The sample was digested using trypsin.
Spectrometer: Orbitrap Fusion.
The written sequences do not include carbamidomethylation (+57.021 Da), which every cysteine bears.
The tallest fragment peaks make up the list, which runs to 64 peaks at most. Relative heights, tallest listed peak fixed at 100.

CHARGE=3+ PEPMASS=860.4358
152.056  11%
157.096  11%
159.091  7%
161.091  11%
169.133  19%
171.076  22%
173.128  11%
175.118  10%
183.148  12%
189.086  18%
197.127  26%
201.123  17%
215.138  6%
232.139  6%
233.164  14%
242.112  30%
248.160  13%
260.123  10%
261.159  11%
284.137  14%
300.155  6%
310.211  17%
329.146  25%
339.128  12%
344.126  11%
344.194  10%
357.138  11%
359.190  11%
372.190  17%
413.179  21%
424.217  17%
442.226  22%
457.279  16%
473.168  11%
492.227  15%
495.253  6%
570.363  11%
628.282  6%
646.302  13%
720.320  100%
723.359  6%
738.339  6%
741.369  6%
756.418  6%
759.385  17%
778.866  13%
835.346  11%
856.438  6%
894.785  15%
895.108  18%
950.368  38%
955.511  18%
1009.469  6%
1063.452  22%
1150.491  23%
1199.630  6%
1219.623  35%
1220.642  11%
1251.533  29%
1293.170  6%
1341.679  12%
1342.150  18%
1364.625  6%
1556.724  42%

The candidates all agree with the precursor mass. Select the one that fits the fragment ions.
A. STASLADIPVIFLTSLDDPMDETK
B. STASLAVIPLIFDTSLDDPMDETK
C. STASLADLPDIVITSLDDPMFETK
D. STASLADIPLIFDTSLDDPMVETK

A, sequence STASLADIPVIFLTSLDDPMDETK.

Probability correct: 0.90
Assigned peaks: 161.09 a2; 169.13 int(PV-CO); 171.08 b2-H2O; 173.13 int(SL-CO); 189.09 b2; 197.13 int(PV); 201.12 int(SL); 215.14 int(LT); 233.16 int(IF-CO); 242.11 b3-H2O; 248.16 y2; 260.12 b3; 261.16 int(IF); 300.16 int(LAD); 310.21 int(IPV); 329.15 b4-H2O; 344.13 int(DPM); 359.19 y3-H2O; 442.23 b5-H2O; 457.28 int(PVIF); 473.17 int(PMDE); 492.23 y4; 570.36 int(PVIFL); 646.30 b7; 720.32 y6; 741.37 b8-H2O; 759.39 b8; 835.35 y7; 856.44 b9; 950.37 y8; 955.51 b10; 1063.45 y9; 1150.49 y10; 1251.53 y11; 1364.63 y12